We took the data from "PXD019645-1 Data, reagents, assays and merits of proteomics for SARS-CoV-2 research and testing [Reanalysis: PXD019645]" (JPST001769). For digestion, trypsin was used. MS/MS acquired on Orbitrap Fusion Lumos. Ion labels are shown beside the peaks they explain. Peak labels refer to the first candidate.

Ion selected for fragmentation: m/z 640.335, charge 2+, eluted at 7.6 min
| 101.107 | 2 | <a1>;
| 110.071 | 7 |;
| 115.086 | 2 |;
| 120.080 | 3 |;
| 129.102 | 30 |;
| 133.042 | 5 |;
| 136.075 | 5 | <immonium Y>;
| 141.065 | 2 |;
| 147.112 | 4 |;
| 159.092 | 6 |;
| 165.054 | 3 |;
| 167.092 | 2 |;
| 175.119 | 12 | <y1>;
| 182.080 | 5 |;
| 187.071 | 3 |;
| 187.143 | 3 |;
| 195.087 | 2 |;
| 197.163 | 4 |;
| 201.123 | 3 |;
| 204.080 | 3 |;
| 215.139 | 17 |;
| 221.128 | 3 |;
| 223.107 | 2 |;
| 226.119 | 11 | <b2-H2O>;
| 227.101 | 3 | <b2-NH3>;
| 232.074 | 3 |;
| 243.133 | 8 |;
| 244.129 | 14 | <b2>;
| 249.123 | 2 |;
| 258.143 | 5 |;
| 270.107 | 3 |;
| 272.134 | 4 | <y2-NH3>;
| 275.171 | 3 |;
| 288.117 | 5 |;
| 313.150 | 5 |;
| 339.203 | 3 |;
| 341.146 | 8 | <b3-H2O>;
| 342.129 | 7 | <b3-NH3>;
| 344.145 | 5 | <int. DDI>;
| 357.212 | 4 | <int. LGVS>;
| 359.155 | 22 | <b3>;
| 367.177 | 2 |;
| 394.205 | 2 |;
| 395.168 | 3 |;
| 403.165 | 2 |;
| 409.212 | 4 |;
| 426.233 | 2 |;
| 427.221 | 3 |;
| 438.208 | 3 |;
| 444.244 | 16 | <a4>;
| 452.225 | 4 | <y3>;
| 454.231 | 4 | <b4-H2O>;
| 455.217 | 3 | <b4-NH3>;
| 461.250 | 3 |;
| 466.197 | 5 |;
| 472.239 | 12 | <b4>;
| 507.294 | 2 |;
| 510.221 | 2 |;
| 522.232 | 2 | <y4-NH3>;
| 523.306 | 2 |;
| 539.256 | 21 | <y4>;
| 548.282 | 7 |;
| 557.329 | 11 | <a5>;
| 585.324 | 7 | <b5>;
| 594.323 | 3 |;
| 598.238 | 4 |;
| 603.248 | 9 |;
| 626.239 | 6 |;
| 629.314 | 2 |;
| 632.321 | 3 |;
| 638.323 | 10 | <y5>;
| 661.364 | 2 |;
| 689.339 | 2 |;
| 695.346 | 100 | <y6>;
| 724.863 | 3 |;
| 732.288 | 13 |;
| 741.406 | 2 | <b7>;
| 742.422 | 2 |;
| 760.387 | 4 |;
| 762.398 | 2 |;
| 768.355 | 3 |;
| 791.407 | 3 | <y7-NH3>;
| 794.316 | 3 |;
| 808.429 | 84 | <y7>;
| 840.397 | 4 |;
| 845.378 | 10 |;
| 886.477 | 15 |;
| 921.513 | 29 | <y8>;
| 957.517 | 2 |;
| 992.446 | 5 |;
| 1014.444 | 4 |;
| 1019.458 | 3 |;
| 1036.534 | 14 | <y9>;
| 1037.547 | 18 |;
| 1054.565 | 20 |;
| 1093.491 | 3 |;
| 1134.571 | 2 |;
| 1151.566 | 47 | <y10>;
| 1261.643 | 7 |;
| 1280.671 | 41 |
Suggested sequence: KDDILGVSYNR
Estimated probability: 99%
Theoretical neutral mass: 1278.6568 Da
Explained intensity: 55%
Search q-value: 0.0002
Residues whose order the peaks leave open: Y9-N10
Probably co-isolated: LEC[Carbamidomethyl]AAEGHPAPQISWQK, 3+, precursor 641.31. Ions: 147.112 [y1] | 243.133 [b2] | 275.171 [y2] | 403.165 [b3] | 461.250 [y3] | 548.282 [y4] | 661.364 [y5] | 886.477 [y7] | 957.517 [y8] | 1054.565 [y9]